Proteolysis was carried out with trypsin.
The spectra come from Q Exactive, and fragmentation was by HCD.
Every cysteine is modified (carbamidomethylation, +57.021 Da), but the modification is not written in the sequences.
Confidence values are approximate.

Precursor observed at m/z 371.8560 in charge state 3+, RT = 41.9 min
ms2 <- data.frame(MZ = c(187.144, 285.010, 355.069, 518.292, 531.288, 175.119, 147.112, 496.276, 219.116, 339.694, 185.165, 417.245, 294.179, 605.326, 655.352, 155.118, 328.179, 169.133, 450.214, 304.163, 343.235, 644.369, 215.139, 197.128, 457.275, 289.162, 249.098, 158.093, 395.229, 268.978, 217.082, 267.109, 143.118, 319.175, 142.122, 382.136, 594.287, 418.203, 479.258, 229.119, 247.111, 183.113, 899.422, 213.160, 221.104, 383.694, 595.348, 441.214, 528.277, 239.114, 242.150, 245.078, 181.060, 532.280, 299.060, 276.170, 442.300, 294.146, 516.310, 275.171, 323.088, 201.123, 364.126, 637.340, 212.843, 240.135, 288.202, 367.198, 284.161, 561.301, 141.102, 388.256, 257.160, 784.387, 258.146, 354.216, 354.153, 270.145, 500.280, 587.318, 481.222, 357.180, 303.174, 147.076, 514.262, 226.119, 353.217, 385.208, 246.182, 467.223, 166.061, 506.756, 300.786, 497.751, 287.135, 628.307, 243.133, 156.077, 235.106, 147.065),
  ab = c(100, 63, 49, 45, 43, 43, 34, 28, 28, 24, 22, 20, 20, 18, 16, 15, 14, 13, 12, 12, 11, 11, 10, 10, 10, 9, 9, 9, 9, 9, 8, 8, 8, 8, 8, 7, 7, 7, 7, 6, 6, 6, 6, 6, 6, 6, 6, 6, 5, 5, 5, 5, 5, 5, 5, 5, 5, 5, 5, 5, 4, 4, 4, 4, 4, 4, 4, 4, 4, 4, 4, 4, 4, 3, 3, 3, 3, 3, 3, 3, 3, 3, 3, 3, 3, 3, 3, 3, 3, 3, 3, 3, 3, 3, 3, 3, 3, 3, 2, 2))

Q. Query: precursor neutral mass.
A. Using (m/z − 1.00728) × 3, the mass is 1112.546 Da.

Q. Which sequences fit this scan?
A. TLDEHTLER
Confidence: secure

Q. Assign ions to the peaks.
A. 175.119 [y1], 304.163 [y2], 417.245 [y3], 518.292 [y4], 655.352 [y5], 328.179 [y5²⁺], 784.387 [y6], 899.422 [y7], 450.214 [y7²⁺], 506.756 [y8²⁺], 215.139 [b2], 158.093 [y1-NH3], 287.135 [y2-NH3], 500.280 [y4-H2O], 637.340 [y5-H2O], 319.175 [y5-H2O²⁺], 383.694 [y6-H2O²⁺], 497.751 [y8-H2O²⁺], 197.128 [b2-H2O], 187.144 [a2], 364.126 [internal-DEH-H2O], 382.136 [internal-DEH]